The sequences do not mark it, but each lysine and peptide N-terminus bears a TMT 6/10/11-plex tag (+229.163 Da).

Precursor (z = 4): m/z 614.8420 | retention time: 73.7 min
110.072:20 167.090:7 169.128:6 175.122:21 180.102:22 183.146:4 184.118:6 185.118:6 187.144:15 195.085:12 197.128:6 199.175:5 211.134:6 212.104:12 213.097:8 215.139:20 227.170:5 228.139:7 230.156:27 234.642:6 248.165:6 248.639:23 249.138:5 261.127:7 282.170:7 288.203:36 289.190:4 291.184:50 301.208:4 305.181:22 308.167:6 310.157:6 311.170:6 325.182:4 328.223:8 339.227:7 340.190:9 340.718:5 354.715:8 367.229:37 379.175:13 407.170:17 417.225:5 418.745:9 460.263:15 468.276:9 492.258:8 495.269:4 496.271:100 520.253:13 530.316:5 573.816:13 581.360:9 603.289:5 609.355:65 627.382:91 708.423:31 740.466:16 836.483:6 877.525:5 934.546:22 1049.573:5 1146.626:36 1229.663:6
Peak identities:
288.203 → y2 +IR
627.382 → y5 +PLE
740.466 → y6 +I
877.525 → y7 +H
934.546 → y8 +G
1049.573 → y9 +D
1146.626 → y10 +P
573.816 → y10^2+
367.229 → b1 +H
184.118 → b1^2+
496.271 → b2 +E
248.639 → b2^2+
609.355 → b3 +I
305.181 → b3^2+
708.423 → b4 +V
354.715 → b4^2+
836.483 → b5 +Q
418.745 → b5^2+
1229.663 → y11-64
460.263 → b6-18^2+
468.276 → a2
581.360 → a3
187.144 → int TL-28
195.085 → int GH
197.128 → int TL-18
215.139 → int TL
261.127 → int LM[Oxidation]
328.223 → int TLL
407.170 → int PDGH
520.253 → int PDGHI
110.072 → immonium H
Peptide: HEIVQTLLM[Oxidation]PDGHIPLEIR (confident)
PTMs: oxidation on M9; Precursor error: -2.9 ppm; Share of listed intensity explained: 69%; Backbone bonds with an ion: 12 of 18; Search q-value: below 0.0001; Neutral mass: 2455.339 Da

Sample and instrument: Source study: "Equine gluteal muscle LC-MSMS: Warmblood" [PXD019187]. The analysed material came from Equus caballus. Recorded for this sample: strain: Warmblood; material: gluteus medius muscle; mixed groups: myofibrillar myopathy and control horses in one TMT10 set; extract: RIPA buffer protein extract, tryptic peptides. The protease here was trypsin. The mass spectrometer used for acquisition was Q Exactive HF.